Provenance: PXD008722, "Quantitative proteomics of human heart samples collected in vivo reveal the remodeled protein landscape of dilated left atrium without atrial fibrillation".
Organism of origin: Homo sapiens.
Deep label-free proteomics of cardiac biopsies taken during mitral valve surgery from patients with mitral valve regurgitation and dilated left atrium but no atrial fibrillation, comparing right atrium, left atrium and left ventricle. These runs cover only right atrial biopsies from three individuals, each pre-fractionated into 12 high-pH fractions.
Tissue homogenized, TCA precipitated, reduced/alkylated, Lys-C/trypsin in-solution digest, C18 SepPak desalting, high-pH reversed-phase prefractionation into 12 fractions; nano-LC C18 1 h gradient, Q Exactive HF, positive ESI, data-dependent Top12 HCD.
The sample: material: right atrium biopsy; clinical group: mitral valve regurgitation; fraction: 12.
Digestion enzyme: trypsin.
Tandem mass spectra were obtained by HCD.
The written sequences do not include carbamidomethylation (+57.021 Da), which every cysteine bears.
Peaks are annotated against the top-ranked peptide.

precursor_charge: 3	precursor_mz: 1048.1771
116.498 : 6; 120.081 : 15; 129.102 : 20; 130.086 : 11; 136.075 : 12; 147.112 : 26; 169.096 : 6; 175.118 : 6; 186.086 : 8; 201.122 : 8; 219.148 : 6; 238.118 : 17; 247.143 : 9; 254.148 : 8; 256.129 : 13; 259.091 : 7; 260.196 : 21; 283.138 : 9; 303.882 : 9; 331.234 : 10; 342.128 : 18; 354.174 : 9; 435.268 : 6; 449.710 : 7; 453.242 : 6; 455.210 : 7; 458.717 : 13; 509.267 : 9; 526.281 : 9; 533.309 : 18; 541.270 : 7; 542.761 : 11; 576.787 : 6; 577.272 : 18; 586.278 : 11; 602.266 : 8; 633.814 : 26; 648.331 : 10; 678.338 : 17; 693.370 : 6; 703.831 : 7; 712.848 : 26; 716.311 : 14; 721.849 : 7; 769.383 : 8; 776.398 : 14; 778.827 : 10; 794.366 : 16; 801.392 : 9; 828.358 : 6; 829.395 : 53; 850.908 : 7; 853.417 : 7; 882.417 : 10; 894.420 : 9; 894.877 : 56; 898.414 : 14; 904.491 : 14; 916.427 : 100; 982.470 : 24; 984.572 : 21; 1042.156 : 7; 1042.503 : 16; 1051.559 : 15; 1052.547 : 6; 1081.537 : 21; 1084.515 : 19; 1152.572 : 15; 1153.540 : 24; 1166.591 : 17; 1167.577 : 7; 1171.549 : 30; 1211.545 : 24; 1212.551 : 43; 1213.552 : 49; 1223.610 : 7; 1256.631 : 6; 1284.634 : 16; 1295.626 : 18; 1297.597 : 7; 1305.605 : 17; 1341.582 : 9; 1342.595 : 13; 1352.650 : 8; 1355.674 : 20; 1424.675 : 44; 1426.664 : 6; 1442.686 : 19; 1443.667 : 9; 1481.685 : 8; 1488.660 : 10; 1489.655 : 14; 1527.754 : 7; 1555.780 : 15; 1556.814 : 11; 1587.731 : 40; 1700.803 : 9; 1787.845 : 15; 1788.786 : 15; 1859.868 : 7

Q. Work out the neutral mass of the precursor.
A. Computed: 3141.509 Da. Method: (m/z − 1.00728) × 3.

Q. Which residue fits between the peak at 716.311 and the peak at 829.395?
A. The gap comes to 113.084. The residue that fits is leucine or isoleucine (L/I), residue mass 113.084.

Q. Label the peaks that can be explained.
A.
| m/z | ion |
|---|---|
| 916.427 | b8 |
| 829.395 | b7 |
| 1424.675 | y12 |
| 1587.731 | y13 |
| 1171.549 | b11 |
| 633.814 | b12-H2O²⁺ |
| 147.112 | y1 |
| 712.848 | y12²⁺ |
| 1153.540 | b11-H2O |
| 260.196 | y2 |
| 129.102 | y1-H2O |
| 1355.674 | b13 |
| 1442.686 | b14 |
| 1084.515 | b10 |
| 1295.626 | y11 |
| 577.272 | b11-H2O²⁺ |
| 533.309 | y5 |
| 1305.605 | b23²⁺ |
| 678.338 | b13²⁺ |
| 238.118 | int SPA-H2O |
| 1166.591 | y10 |
| 794.366 | y13²⁺ |
| 1042.503 | parent-NH3³⁺ |
| 1284.634 | b12 |
| 1787.845 | y15 |
| 1555.780 | b15 |
| 120.081 | imm F |
| 1051.559 | y9 |
| 904.491 | y8 |
| 716.311 | b6 |
| 776.398 | y7 |
| 898.414 | b8-H2O |
| 458.717 | b8²⁺ |
| 256.129 | int SPA |
| 136.075 | imm Y |
| 586.278 | b11²⁺ |
| 130.086 | y1-NH3 |
| 542.761 | b10²⁺ |
| 648.331 | y6 |
| 331.234 | y3 |
| 526.281 | y9²⁺ |
| 1700.803 | y14 |
| 894.420 | y15²⁺ |
| 602.266 | b5 |
| 769.383 | b15-H2O²⁺ |
| 186.086 | int AN |
| 201.122 | int IS |
| 259.091 | int EE |
| 449.710 | b8-H2O²⁺ |
| 721.849 | b14²⁺ |
| 850.908 | y14²⁺ |
| 703.831 | y12-H2O²⁺ |
| 1042.156 | parent-H2O³⁺ |
| 1256.631 | a12 |
| 169.096 | int PA |

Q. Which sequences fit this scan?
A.
1. RANEMNISPASLASLYEEDFKQDMAALK | confident, 99%

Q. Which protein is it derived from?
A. Probable cysteine--tRNA ligase, mitochondrial (CARS2, Q9HA77), residues 128 to 155.

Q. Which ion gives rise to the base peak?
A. The ion observed at m/z 916.427 is b8. It represents the first 8 residues (RANEMNIS), charge 1+.

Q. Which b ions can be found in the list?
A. b5, b6, b7, b8, b10, b11, b12, b13, b14, b15 and b23.